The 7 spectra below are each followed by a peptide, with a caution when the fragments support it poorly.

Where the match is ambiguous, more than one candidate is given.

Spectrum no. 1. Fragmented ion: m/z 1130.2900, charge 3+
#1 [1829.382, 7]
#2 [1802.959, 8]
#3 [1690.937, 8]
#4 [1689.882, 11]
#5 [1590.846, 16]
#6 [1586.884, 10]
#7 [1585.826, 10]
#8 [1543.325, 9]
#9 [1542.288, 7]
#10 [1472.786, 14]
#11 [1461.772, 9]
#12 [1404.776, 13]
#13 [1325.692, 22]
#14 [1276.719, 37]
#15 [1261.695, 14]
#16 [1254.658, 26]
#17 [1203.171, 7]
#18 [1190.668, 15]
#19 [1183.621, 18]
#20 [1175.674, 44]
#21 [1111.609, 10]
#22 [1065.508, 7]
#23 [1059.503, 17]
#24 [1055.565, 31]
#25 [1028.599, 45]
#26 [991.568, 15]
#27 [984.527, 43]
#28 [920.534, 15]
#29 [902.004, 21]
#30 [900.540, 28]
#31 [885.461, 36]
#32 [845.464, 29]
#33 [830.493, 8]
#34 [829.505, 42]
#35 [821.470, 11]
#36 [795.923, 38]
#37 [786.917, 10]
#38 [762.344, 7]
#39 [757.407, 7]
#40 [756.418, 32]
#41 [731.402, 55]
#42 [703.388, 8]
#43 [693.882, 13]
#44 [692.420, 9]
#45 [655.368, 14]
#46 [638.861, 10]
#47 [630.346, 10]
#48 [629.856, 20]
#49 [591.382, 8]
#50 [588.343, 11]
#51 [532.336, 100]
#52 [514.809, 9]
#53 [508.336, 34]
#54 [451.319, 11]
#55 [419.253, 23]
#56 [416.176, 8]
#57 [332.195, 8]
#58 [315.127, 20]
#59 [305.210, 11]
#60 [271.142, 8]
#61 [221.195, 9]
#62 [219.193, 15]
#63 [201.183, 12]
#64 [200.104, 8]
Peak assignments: y1 +K[iTRAQ8plex] = 451.319, y2 +G = 508.336, y3 +M[Oxidation] = 655.368, y4 +T = 756.418, y5 +E = 885.461, y6 +V = 984.527, y7 +A = 1055.565, y8 +Q = 1183.621, y9 +A = 1254.658, y10 +A = 1325.692, y12 +LF = 1585.826, b1 +[iTRAQ8plex]-N = 419.253, b2 +I = 532.336, b5 +PTV = 829.505, b6 +A = 900.540, b7 +Q = 1028.599, b8 +F = 1175.674, b9 +T = 1276.719, b10 +Q = 1404.776, b12 +GE = 1590.846, b13 +V = 1689.882, y4-64 = 692.420, y6-64 = 920.534, y7-64 = 991.568, y9-64 = 1190.668, y10-64 = 1261.695, QGE internal = 315.127, LFA internal = 332.195, TQGE internal = 416.176, cleaved tag = 305.210
Top hit: [iTRAQ8plex]-NIPTVAQFTQGEVILFAAQAVETM[Oxidation]GK[iTRAQ8plex] with an M+1 precursor
Estimated confidence: 0.99
Cleavages seen: 21 of 25 | Neutral mass: 3387.848 Da (M+1 peak)

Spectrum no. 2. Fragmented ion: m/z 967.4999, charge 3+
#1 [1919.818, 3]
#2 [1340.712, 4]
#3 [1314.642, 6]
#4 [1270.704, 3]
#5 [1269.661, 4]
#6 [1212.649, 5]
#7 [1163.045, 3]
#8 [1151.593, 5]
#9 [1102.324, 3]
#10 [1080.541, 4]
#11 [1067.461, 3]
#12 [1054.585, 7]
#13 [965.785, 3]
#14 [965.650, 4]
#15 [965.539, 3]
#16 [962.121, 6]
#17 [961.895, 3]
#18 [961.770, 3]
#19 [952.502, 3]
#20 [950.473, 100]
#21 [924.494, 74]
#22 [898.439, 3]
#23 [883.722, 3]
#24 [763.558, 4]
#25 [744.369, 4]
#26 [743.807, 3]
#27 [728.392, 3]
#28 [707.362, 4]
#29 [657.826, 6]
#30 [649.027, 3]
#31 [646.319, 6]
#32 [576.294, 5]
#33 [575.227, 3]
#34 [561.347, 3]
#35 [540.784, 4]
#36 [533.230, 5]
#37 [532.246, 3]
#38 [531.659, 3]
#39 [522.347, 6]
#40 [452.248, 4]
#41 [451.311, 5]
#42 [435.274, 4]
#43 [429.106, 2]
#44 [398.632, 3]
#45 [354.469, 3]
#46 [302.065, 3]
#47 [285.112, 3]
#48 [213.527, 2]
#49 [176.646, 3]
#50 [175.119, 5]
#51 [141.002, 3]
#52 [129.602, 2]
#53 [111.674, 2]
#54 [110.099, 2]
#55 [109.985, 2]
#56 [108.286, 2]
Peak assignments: y1 +K[iTRAQ8plex] = 451.311, y2 +A = 522.347, y7 = 1054.585, y9 +SA = 1212.649, y10 +G = 1269.661, y11 +A = 1340.712, y12^2 +M[Oxidation] = 744.369, b10 = 1080.541, b10^2 = 540.784, b11 +A = 1151.593, b11^2 = 576.294, b12 +Y = 1314.642, b12^2 = 657.826, b13^2 +V = 707.362
Top hit: NTGHLEFPLAAYVM[Oxidation]AGSADNGFVAK[iTRAQ8plex]
Estimated confidence: 0.90
Cleavages seen: 10 of 24 | Neutral mass: 2899.478 Da

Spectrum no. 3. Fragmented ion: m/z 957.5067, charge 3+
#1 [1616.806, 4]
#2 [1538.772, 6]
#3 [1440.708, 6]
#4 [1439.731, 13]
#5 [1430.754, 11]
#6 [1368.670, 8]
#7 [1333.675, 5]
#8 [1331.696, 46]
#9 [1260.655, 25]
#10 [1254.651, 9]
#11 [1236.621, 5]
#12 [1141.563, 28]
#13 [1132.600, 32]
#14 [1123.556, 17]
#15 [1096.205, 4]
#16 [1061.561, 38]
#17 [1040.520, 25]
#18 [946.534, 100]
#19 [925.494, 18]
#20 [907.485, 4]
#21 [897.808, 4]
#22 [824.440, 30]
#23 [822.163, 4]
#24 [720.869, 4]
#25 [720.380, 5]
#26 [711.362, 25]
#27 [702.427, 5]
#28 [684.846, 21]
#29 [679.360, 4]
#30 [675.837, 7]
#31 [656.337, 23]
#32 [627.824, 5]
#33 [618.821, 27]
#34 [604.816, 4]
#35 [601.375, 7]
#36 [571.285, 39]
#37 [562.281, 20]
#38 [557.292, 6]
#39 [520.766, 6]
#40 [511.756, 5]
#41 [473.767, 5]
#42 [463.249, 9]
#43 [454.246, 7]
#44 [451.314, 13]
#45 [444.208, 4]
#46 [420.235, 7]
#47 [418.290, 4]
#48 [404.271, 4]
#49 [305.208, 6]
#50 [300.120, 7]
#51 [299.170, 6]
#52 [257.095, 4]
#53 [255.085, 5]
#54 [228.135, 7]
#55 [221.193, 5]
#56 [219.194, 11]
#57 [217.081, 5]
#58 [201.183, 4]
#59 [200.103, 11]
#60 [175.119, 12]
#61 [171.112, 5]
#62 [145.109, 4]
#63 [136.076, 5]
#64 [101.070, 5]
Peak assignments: y1 +R = 175.119, y8 = 946.534, y8^2 = 473.767, y9 +D = 1061.561, y10 +A = 1132.600, y11 +Q = 1260.655, y12 +A = 1331.696, y13 +V = 1430.754, b1 +[iTRAQ8plex]-D = 420.235, b4 +SGF = 711.362, b5 +L = 824.440, b6 +T = 925.494, b7 +D = 1040.520, b8 +T = 1141.563, b9 +L = 1254.651, b12 +GGA = 1439.731, b6-18 = 907.485, b8-18 = 1123.556, LG internal = 171.112, AQ internal = 200.103, TD internal = 217.081, LGG internal = 228.135, VAQ internal = 299.170, imm(Q) = 101.070
Top hit: [iTRAQ8plex]-DSGFLTDTLGGAVAQADPFTAQ[Deamidated]LLR with an M+1 precursor
Estimated confidence: 0.90
Cleavages seen: 14 of 24 | Neutral mass: 2869.498 Da (M+1 peak)

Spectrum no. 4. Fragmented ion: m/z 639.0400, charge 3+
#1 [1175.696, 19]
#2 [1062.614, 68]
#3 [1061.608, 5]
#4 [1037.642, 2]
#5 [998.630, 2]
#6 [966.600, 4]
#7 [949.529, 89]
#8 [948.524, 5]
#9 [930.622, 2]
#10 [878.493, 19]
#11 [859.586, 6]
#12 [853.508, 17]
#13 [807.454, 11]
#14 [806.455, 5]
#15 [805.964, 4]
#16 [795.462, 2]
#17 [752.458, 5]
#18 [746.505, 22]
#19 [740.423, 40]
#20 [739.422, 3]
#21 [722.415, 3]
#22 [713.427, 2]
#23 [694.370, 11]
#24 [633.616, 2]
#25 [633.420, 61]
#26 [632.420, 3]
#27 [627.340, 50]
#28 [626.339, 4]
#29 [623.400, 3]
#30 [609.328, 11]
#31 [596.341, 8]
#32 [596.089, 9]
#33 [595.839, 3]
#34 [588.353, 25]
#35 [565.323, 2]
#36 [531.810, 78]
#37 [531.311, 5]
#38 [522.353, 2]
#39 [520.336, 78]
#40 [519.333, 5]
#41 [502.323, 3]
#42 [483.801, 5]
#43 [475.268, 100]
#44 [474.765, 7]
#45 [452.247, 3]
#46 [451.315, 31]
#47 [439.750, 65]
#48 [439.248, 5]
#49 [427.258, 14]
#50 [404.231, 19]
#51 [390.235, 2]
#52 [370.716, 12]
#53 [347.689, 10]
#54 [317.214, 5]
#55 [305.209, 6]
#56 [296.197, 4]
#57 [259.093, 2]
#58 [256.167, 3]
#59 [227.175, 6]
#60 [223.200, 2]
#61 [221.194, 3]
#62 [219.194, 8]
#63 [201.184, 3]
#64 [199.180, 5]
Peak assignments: -
Top hit: none found
Neutral mass: 1914.098 Da

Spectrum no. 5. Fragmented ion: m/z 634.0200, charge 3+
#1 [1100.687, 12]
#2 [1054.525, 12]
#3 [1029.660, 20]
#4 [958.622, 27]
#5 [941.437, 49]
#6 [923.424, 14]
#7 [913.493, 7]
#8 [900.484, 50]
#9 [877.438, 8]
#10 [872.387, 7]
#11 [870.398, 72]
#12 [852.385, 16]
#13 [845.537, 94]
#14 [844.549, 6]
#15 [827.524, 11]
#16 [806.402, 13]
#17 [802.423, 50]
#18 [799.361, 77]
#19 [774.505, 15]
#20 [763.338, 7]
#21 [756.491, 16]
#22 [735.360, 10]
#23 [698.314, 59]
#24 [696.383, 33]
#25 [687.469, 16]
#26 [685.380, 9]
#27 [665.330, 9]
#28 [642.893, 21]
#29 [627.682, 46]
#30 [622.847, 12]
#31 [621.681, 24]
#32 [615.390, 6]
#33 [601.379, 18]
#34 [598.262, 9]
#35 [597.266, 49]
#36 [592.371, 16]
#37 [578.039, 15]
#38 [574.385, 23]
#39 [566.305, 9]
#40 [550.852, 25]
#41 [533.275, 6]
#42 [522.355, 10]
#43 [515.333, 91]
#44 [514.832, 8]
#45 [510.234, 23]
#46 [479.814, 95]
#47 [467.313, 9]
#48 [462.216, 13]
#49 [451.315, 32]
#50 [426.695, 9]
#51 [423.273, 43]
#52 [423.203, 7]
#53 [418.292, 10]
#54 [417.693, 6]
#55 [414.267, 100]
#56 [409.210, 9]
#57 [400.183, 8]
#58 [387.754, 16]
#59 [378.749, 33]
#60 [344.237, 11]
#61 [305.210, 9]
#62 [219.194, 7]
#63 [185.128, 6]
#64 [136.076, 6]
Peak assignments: y3 +TM[Oxidation]R = 423.203, y4 +S = 510.234, y5 +S = 597.266, y6 +T = 698.314, y7 +T = 799.361, y7^2 = 400.183, y8 +A = 870.398, y9 +A = 941.437, y10 +L = 1054.525, b1 +[iTRAQ8plex]-L = 418.292, b3 +GV = 574.385, b4 +L = 687.469, b5 +S = 774.505, b6 +A = 845.537, b7 +L = 958.622, b8 +A = 1029.660, b9 +A = 1100.687, y7-64 = 735.360, y8-64 = 806.402, y8-18 = 852.385, y8-18^2 = 426.695, y9-64 = 877.438, y9-18 = 923.424, y9-18^2 = 462.216, b5-18 = 756.491, b6-18 = 827.524, precursor-18^3 = 627.682, AL internal = 185.128, cleaved tag = 305.210
Top hit: [iTRAQ8plex]-LGVLSALAATTSSTM[Oxidation]R with an M+1 precursor
Estimated confidence: 0.99
Cleavages seen: 12 of 15 | Neutral mass: 1899.038 Da (M+1 peak)

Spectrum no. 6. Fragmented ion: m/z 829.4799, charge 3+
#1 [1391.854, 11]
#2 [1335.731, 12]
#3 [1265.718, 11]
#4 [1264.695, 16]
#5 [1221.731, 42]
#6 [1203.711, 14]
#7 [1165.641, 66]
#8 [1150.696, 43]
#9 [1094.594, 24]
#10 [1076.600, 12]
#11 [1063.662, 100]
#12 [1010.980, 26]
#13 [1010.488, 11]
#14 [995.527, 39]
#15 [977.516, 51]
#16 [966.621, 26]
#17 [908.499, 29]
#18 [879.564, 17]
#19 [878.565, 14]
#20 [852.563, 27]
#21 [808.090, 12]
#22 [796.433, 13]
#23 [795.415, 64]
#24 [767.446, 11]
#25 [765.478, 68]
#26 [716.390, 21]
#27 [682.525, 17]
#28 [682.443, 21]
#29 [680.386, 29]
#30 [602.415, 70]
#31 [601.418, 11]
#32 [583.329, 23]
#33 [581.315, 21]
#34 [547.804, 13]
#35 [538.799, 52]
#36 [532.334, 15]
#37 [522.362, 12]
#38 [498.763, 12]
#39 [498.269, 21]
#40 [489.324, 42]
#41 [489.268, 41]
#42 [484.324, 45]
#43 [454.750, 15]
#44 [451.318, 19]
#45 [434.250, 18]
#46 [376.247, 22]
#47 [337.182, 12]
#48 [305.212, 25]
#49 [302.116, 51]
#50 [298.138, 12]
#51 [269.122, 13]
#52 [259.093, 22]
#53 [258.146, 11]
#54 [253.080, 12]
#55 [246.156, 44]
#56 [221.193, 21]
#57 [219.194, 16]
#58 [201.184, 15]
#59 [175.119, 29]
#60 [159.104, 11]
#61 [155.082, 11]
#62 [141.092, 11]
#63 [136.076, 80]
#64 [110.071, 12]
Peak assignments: y1 +R = 175.119, y4 +PVL = 484.324, y8 = 852.563, y9 +N = 966.621, y10 +P = 1063.662, y10^2 = 532.334, y11 +S = 1150.696, y12 +A = 1221.731, y14 +AV = 1391.854, b1 +[iTRAQ8plex]-E = 434.250, b2 +F = 581.315, b3 +V = 680.386, b4 +D = 795.415, b5 +I = 908.499, b6 +S = 995.527, b7 +V = 1094.594, b8 +A = 1165.641, b9 +V = 1264.695, b10 +A = 1335.731, y12-18 = 1203.711, b6-18 = 977.516, b7-18 = 1076.600, SVA internal = 258.146, PNG internal = 269.122, cleaved tag = 305.212
Top hit: [iTRAQ8plex]-EFVDISVAVASPNGLVVPVLR with an M+1 precursor
Estimated confidence: 0.99
Cleavages seen: 15 of 20 | Neutral mass: 2485.418 Da (M+1 peak)

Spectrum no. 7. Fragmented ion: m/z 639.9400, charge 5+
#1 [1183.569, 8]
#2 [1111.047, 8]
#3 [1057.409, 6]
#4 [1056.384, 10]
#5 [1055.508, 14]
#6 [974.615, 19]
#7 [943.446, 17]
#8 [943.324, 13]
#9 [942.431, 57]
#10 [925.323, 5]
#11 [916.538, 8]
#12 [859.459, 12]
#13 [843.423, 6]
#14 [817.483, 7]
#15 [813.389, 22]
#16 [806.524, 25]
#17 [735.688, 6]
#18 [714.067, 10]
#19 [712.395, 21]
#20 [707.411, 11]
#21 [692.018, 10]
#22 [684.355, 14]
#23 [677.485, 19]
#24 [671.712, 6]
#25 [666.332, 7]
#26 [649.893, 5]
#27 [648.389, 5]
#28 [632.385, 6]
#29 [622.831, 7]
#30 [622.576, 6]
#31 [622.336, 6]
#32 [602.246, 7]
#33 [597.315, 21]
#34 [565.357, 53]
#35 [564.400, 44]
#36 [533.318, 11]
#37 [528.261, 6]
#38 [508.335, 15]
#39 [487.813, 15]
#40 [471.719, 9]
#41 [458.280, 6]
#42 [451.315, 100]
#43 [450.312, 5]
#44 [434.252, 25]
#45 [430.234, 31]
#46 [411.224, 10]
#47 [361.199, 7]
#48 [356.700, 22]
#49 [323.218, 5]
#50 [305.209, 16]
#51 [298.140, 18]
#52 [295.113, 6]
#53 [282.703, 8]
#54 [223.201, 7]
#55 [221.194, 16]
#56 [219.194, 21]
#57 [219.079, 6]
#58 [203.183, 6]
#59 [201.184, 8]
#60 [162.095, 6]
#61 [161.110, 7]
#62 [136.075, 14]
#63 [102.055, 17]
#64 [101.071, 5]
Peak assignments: y1 +K[iTRAQ8plex] = 451.315, y2 +I = 564.400, y2^2 = 282.703, y3 +L = 677.485, y4 +E = 806.524, y6 +PA = 974.615, y6^2 = 487.813, y13^3 = 714.067, b1 +[iTRAQ8plex]-E = 434.252, b2 +Y = 597.315, b3 +S = 684.355, b4 +E = 813.389, b5 +E = 942.431, b6 +I = 1055.508, b7 +Q = 1183.569, b13^2 = 1111.047, b3-18 = 666.332, PAE internal = 298.140, PAEL internal = 411.224, imm(Q) = 101.071, imm(E) = 102.055, imm(Y) = 136.075, cleaved tag = 305.209
Top hit: [iTRAQ8plex]-EYSEEIQNETNK[iTRAQ8plex]M[Oxidation]PAELIK[iTRAQ8plex] with an M+1 precursor
Estimated confidence: 0.55
Other possibilities: [iTRAQ8plex]-EYSEEIQNETN[Deamidated]K[iTRAQ8plex]M[Oxidation]PAELIK[iTRAQ8plex] - 0.20; [iTRAQ8plex]-EYSEEIQN[Deamidated]ETNK[iTRAQ8plex]M[Oxidation]PAELIK[iTRAQ8plex] - 0.20
Neutral mass: 3194.664 Da (M+1 peak)

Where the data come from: The sample is from Phaeodactylum tricornutum. The diatom Phaeodactylum tricornutum was grown under varying iron levels over a diel cycle, or under short-term nitrogen changes with different nitrogen sources. The proteome and phosphoproteome were profiled with iTRAQ labelling to find phosphorylation changes tied to nutrient status. enzyme=trypsin. MS used: LTQ Orbitrap Velos.